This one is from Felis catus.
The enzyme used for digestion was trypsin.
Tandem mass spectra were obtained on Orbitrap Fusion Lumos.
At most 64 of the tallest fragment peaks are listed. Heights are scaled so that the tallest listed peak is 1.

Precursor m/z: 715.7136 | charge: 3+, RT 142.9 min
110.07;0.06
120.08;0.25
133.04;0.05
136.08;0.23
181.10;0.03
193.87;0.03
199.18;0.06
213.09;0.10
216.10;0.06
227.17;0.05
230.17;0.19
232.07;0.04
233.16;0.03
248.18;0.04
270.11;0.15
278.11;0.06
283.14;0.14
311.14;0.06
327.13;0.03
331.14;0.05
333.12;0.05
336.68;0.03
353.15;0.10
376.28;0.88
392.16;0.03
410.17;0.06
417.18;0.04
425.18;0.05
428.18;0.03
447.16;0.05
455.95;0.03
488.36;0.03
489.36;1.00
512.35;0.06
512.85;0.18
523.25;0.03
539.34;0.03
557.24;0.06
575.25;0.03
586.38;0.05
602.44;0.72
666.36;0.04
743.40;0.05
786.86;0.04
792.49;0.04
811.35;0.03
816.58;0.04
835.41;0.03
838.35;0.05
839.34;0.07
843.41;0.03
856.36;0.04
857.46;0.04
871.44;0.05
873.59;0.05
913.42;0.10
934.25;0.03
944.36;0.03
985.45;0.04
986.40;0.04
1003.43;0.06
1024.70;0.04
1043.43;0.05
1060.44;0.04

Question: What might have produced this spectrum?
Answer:
  FYNTC[Carbamidomethyl]AVFGPDGTLLIK[TMT6plex] - high

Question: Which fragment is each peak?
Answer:
120.08  imm(F)
133.04  imm(C(cam))
136.08  imm(Y)
199.18  internal LL-CO
213.09  internal PD
216.10  internal NT
227.17  internal LL
230.17  cleaved tag
232.07  internal C[Carbamidomethyl]A
270.11  internal GPD
278.11  internal YN
283.14  a2
311.14  b2
327.13  internal GPDG
331.14  internal C[Carbamidomethyl]AV
333.12  internal TC[Carbamidomethyl]A
376.28  y1
417.18  internal FGPD
425.18  b3
447.16  internal NTC[Carbamidomethyl]A
489.36  y2
602.44  y3
816.58  y5
838.35  b7-H2O
839.34  b7-NH3
856.36  b7
873.59  y6
986.40  b8-NH3
1003.43  b8
1043.43  b9-NH3
1060.44  b9

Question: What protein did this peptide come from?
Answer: Omega-amidase NIT2 (NIT2, A0ABI7X7W6), residues 100 to 116.

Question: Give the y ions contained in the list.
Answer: y1, y2, y3, y5 and y6.

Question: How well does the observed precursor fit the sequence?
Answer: +0.5 ppm, based on a calculated m/z of 715.7132.

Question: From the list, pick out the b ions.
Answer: b2, b3, b7, b8 and b9.